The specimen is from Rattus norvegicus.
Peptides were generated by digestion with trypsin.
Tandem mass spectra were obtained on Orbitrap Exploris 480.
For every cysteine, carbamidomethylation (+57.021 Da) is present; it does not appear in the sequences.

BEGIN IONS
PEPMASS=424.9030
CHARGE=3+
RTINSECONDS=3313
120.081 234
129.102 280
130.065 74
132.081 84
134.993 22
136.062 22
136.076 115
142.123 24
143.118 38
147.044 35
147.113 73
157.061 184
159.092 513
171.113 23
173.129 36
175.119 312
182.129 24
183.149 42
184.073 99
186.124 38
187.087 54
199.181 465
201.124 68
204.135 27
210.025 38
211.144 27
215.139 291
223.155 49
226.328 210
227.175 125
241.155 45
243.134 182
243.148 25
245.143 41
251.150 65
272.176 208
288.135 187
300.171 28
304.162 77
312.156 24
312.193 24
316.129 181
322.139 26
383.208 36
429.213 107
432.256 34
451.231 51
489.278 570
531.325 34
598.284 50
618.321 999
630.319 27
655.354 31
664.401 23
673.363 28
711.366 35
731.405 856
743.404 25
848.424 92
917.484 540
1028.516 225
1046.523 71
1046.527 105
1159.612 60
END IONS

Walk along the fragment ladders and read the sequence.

Given a precursor m/z of 424.9030 and a charge of 3+, the neutral mass equals 1271.687 Da.

y series, reading in from the C-terminus, initial value water plus a proton (19.018):
y1 175.119: +156.101 = R
y2 304.162: +129.043 = E
y3 432.256: +128.094 = K
y4 489.278: +57.022 = G
y5 618.321: +129.043 = E
y6 731.405: +113.084 = L/I
y7 917.484: +186.079 = W
y8 1046.527: +129.043 = E
y9 1159.612: +113.085 = L/I
From the last y ion up to MH+: 113.08 = L/I

Peptide: ILEWIEGKER | calculated mass: 1271.687 Da. The mass differences alone cannot distinguish L from I.

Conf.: 99%
What each peak is:
175.119  y1+ +R
304.162  y2+ +E
432.256  y3+ +K
489.278  y4+ +G
245.143  y4++
618.321  y5+ +E
731.405  y6+ +I
917.484  y7+ +W
1046.527  y8+ +E
1159.612  y9+ +L
227.175  b2+ +IL
1028.516  y8-H2O+
199.181  a2+
186.124  GK internal
215.139  LE-CO internal
243.134  LE internal
272.176  WI-CO internal
288.135  EW-CO internal
300.171  WI internal
316.129  EW internal
429.213  LEW internal
159.092  immonium W